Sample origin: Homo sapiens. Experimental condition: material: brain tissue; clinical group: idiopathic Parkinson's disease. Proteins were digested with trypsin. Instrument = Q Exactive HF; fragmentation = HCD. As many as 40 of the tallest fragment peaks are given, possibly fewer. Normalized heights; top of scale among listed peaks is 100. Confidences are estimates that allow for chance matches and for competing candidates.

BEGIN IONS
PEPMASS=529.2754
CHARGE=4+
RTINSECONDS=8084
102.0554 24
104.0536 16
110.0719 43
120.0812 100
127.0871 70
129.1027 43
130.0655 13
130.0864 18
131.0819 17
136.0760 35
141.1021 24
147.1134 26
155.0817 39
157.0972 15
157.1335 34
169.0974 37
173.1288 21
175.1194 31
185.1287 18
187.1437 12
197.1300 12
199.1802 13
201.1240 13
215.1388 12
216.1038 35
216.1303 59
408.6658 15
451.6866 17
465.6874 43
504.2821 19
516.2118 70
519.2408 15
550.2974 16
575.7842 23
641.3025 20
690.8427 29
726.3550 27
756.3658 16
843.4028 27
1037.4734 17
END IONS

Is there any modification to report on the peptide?
Negative.

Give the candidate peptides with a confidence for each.
GPPALNIAVMLGHSHDVTER
Assignment confidence: very strong

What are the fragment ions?
imm(E) 102.0554 | imm(M) 104.0536 | imm(H) 110.0719 | a(2) 127.0871 | b(2) 155.0817 | y(1) 175.1194 | y(4) 504.2821 | y(9)^2 519.2408 | b(6) 550.2974 | y(10)^2 575.7842 | y(11)^2 641.3025 | y(12)^2 690.8427 | y(13)^2 726.3550 | y(6) 756.3658 | y(7) 843.4028 | y(9) 1037.4734

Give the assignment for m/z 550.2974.
m/z 550.2974 is due to b(6), that is, the first 6 residues (GPPALN), charge 1+.

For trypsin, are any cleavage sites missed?
Zero.